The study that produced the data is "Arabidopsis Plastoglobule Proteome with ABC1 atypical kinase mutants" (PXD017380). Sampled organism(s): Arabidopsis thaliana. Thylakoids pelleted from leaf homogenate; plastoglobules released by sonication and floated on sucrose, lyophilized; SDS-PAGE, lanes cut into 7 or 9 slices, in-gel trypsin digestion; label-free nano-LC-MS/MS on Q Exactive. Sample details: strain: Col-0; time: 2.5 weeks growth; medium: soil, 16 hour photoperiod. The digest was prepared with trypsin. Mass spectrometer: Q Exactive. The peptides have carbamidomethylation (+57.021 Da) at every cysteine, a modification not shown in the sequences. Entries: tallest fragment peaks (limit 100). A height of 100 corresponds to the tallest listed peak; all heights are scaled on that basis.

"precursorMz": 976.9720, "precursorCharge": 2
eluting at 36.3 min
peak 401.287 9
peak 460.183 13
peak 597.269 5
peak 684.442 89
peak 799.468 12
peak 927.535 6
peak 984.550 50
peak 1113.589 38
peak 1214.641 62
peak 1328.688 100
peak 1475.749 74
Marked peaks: 401.29 = y3 +LLR; 684.44 = y6 +PSV; 799.47 = y7 +D; 927.54 = y8 +Q; 984.55 = y9 +G; 1113.59 = y10 +E; 1214.64 = y11 +T; 1328.69 = y12 +N; 1475.75 = y13 +F; 460.18 = b5-H2O
Shortlist:
1. EGGAYFNTEGQDPSVLLR | 99%
Modified residues: none
Matched intensity: 99%
Bonds covered: 9 of 17
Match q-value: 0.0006